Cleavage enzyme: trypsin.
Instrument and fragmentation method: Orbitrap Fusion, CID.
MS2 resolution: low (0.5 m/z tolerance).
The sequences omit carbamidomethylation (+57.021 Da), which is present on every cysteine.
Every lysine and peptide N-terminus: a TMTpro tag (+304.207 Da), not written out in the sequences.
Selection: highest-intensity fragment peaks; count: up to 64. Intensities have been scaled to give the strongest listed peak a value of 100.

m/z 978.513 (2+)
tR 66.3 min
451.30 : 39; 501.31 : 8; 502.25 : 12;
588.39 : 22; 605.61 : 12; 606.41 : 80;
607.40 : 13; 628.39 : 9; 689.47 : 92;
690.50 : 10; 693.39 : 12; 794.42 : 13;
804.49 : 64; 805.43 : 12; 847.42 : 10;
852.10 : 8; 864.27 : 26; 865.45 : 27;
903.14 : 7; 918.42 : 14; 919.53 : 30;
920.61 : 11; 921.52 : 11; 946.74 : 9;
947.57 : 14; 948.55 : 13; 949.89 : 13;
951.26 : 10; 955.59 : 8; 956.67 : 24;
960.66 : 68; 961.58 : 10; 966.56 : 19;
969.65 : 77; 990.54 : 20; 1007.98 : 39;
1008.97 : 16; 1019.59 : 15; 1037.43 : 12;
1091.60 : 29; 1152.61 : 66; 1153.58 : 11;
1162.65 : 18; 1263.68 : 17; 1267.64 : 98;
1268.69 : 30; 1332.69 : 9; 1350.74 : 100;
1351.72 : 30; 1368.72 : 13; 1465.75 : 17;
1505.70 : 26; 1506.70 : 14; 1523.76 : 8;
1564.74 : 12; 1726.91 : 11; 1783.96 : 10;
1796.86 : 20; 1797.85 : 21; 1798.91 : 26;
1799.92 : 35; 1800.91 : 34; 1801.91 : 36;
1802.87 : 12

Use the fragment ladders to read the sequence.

With m/z 978.513 and charge 2+, the precursor has a neutral mass of 1955.011 Da.

Start at 19.018 (water plus a proton) and follow the y series from the C-terminus:
y1 451.30: +432.28 = K(+304.21)
y3 689.47: +238.17 = tentatively H + T, order unknown
y4 804.49: +115.02 = D
y5 919.53: +115.04 = D
y6 990.54: +71.01 = A
y7 1091.60: +101.06 = T
y8 1162.65: +71.05 = A
y9 1263.68: +101.03 = T
y10 1350.74: +87.06 = S
y11 1465.75: +115.01 = D
y12 1564.74: +98.99 = V
Going from the last y ion to the whole peptide (MH+): 391.28 = S with the terminal +304.21

We read the b series from the N-terminus, starting from a proton (1.007):
b? 606.41: +605.40 = tentatively D + W, after taking off the terminal +304.21, order unknown
b? 693.39: +86.98 = S
b? 794.42: +101.03 = T
b? 865.45: +71.03 = A
b? 966.56: +101.11 = T
b? 1037.43: +70.87 = A
b? 1152.61: +115.18 = D
b? 1267.64: +115.03 = D
b? 1368.72: +101.08 = T
b? 1505.70: +136.98 = H
The last b ion falls 432.31 short of MH+ minus water, which corresponds to K(+304.21)

matched_peptide = SVDSTATADDTHK; calculated_mass = 1955.009 Da.

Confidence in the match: 0.99
What each peak is: y1+ (451.30), y2+ or b3-H2O+ (588.39), b3+ (606.41), b3+ M+1 (607.40), y3+ (689.47), y3+ M+1 (690.50), b4+ (693.39), b5+ (794.42), y4+ (804.49), y4+ M+1 (805.43), b6-H2O+ (847.42), b6+ (865.45), y5+ (919.53), y5+ M+1 (920.61), b7+ (966.56), precursor-H2O++ (969.65), y6+ (990.54), b8-H2O+ (1019.59), b8+ (1037.43), y7+ (1091.60), b9+ (1152.61), b9+ M+1 (1153.58), y8+ (1162.65), y9+ (1263.68), b10+ (1267.64), b10+ M+1 (1268.69), y10-H2O+ (1332.69), y10+ (1350.74), y10+ M+1 (1351.72), b11+ (1368.72), y11+ (1465.75), b12+ (1505.70), b12+ M+1 (1506.70), y12+ (1564.74)